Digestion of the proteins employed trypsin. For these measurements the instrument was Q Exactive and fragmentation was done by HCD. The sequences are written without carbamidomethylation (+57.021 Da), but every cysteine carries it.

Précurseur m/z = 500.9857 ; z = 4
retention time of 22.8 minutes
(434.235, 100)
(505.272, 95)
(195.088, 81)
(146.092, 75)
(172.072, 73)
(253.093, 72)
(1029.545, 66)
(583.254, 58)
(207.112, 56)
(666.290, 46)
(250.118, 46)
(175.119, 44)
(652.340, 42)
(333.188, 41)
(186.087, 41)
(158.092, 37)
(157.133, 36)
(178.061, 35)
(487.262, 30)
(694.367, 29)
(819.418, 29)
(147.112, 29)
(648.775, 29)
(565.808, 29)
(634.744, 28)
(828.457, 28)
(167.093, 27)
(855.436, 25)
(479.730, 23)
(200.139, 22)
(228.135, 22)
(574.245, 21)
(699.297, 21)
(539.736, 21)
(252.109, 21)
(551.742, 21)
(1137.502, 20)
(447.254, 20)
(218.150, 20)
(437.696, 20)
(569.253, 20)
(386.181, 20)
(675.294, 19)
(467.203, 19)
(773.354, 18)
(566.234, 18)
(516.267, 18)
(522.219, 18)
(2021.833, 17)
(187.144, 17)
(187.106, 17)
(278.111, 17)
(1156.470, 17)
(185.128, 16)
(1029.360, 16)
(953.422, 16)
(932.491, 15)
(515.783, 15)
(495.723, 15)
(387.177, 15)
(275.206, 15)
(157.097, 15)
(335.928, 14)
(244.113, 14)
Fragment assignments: 175.119 y1 +R | 333.188 y3 +SA | 434.235 y4 +T | 505.272 y5 +A | 652.340 y6 +F | 195.088 b2 +GH | 252.109 b3 +G | 467.203 b5 +QS | 539.736 b11++ | 583.254 b12++ +S | 675.294 b14++ +PS | 158.092 y1-NH3 | 487.262 y5-H2O | 574.245 b12-H2O++ | 666.290 b14-H2O++ | 167.093 a2
Hits:
#1 GHGQSPGERGDSPSFATSAR [0.99]
Calculated mass: 1999.9096 Da; Precursor mass error: +2.0 ppm; Share of listed intensity explained: 35%; Bonds covered: 10 of 19; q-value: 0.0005; Measured neutral mass: 1999.914 Da